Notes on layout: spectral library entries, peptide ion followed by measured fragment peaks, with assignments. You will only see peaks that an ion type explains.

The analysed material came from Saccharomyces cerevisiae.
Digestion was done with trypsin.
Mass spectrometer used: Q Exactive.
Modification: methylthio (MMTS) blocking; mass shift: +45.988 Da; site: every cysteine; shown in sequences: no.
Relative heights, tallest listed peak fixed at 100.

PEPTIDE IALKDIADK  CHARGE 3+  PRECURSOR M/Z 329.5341
• 84.081, 24% = Imm-K-NH3
• 86.097, 100% = Imm-L/I
• 101.107, 2% = Imm-K
• 129.102, 39% = y1-H2O
• 130.086, 17% = y1-NH3
• 147.112, 23% = y1
• 157.133, 18% = a2
• 185.128, 5% = b2
• 244.128, 2% = y2-H2O
• 262.138, 5% = y2
• 333.176, 5% = y3
• 336.682, 2% = y6-NH3(2+)
• 345.193, 2% = y6(2+)
• 357.211, 1% = internal LKD
• 401.737, 4% = y7(2+)
• 428.249, 4% = y4-H2O
• 437.255, 5% = y8(2+)
• 446.258, 3% = y4
• 541.334, 1% = b5
• 543.277, 3% = y5-H2O
• 561.281, 11% = y5
• 689.379, 9% = y6
Confidence: very strong

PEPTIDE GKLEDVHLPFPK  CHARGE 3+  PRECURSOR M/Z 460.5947
• 102.055, 6% = Imm-E
• 110.071, 25% = Imm-H
• 120.081, 22% = Imm-F
• 129.102, 100% = y1-H2O
• 130.086, 9% = y1-NH3
• 147.112, 16% = y1
• 186.122, 13% = b2
• 226.153, 11% = y2-H2O
• 244.165, 51% = y2
• 350.217, 5% = internal VHL
• 358.159, 9% = internal LED
• 369.720, 3% = y6(2+)
• 390.204, 2% = b7(2+)
• 391.232, 6% = y3
• 419.251, 6% = y7(2+)
• 488.286, 21% = y4
• 597.828, 6% = y10(2+)
• 601.369, 11% = y5
• 642.342, 6% = b6
• 779.401, 7% = b7
Confidence: very strong

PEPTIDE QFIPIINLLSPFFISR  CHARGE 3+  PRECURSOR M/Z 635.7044
• 173.129, 7% = internal LS-CO
• 175.119, 7% = y1
• 183.149, 26% = internal IP-CO
• 199.180, 8% = internal II-CO
• 200.138, 7% = internal IN-CO
• 201.123, 11% = internal LS
• 211.144, 11% = internal IP
• 227.174, 5% = internal II
• 228.134, 11% = internal IN
• 245.127, 7% = y2-NH3
• 248.139, 7% = a2
• 262.152, 5% = y2
• 276.132, 8% = b2
• 324.227, 8% = internal IPI
• 341.218, 7% = internal IIN
• 371.207, 6% = b3-H2O
• 375.233, 6% = y3
• 383.715, 9% = y6(2+)
• 389.217, 28% = b3
• 438.269, 31% = internal PIIN
• 522.302, 22% = y4
• 551.352, 19% = internal PIINL
• 581.348, 8% = b5-H2O
• 599.357, 31% = b5
• 669.369, 25% = y5
• 712.436, 10% = b6
• 766.422, 100% = y6
• 808.475, 9% = b7-H2O
• 809.458, 9% = b7-NH3
• 826.479, 25% = b7
• 853.452, 93% = y7
• 966.539, 53% = y8
Confidence: very strong

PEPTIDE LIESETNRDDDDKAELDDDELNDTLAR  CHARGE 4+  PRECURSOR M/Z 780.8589
• 227.175, 36% = b2
• 246.156, 11% = y2
• 296.159, 14% = internal AEL-H2O
• 314.170, 9% = internal AEL
• 359.238, 12% = y3
• 460.287, 46% = y4
• 557.298, 5% = y5-H2O
• 575.313, 46% = y5
• 672.329, 12% = y6-NH3
• 689.356, 100% = y6
• 802.442, 39% = y7
• 931.486, 15% = y8
• 965.420, 13% = y25(3+)
• 1046.503, 16% = y9
• 1095.462, 13% = b19(2+)
• 1159.983, 9% = b20(2+)
• 1161.536, 18% = y10
• 1259.538, 8% = y11-NH3
• 1276.563, 30% = y11
• 1389.640, 15% = y12
• 1403.590, 11% = b12
• 1518.690, 5% = y13
Confidence: very strong